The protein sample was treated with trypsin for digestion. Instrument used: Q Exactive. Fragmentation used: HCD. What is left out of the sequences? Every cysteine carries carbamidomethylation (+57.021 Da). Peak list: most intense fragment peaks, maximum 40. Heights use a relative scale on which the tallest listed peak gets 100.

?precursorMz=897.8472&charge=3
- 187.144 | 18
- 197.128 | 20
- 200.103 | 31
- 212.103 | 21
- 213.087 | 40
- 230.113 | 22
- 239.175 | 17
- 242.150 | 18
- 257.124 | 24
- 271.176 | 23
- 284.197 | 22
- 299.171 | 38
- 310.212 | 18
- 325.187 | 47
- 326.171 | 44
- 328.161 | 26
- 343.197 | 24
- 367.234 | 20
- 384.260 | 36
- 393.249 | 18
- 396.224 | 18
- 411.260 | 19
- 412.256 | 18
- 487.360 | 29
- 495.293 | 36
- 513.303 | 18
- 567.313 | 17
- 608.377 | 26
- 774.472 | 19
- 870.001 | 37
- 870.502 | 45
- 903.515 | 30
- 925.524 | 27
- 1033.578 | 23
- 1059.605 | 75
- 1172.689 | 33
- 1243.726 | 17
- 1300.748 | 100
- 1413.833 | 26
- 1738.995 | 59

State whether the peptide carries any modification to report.
Negative.

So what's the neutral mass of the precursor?
2690.520 Da; that is (m/z − 1.00728) times 3.

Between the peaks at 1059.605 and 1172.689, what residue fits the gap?
The peaks are 113.084 apart, matching leucine or isoleucine (L/I) with residue mass 113.084.

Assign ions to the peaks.
200.103 -> int AQ, 212.103 -> int GAT-H2O, 213.087 -> int PD, 230.113 -> int GAT, 242.150 -> int LGA, 257.124 -> int QQ, 284.197 -> b3, 299.171 -> int GALG, 326.171 -> int PDL, 328.161 -> int AQQ, 343.197 -> int DKV, 384.260 -> a5, 412.256 -> b5, 487.360 -> y4, 495.293 -> b6-H2O, 513.303 -> b6, 567.313 -> int PDLIGA, 608.377 -> b7-H2O, 774.472 -> y7, 870.001 -> y17^2, 870.502 -> y17^2 M+1, 903.515 -> y8, 925.524 -> y18-NH3^2, 1033.578 -> y20^2, 1059.605 -> y10, 1172.689 -> y11, 1243.726 -> y12, 1300.748 -> y13, 1413.833 -> y14, 1738.995 -> y17

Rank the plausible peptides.
GILGATIAQQPDLIGALGVETADKVLK
Confidence in the match: 99%

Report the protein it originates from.
Autoinducer 2-binding periplasmic protein LuxP (rbsB, B6EKG9), residues 249 to 275.

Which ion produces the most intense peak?
It is y13 at m/z 1300.748: the last 13 residues (GALGVETADKVLK), charge 1+.

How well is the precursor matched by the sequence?
m/z (calc) = 897.8479; error = -0.8 ppm.

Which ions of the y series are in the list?
y4, y7, y8, y10, y11, y12, y13, y14, y17 and y20.